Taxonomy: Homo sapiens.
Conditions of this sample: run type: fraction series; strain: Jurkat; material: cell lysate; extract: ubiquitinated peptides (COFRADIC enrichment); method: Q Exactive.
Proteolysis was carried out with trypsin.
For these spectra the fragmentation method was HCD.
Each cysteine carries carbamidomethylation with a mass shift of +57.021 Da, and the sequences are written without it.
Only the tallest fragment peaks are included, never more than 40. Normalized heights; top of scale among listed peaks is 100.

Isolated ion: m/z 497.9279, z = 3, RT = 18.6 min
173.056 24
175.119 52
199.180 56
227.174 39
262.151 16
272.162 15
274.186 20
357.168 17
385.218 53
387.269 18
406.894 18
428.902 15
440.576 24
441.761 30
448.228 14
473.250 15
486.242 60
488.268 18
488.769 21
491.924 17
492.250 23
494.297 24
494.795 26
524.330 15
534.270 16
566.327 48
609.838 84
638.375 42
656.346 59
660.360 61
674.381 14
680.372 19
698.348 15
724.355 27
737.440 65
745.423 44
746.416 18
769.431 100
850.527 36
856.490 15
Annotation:
mz,ion
175.119,y1
274.186,y2
387.269,y3
524.330,y4
638.375,y5
737.440,y6
850.527,y7
494.297,y8^2
566.327,y10^2
609.838,y11^2
406.894,y11^3
660.360,y12^2
440.576,y12^3
173.056,b2
491.924,precursor-H2O^3
492.250,precursor-NH3^3
494.795,y8^2 iso1
Rank 1: GN(+0.98)TSGSHIVNHLVR (0.99)
Elemental formula: C62H102N22O21
Precursor mass error: +1.9 ppm
Explained intensity: 46%
Cleavages seen: 11 of 13
From protein: Regulator of nonsense transcripts 1 (UPF1, Q92900)
Precursor neutral mass: 1490.762 Da
Order not shown by the fragments: G1-N2, G5-S6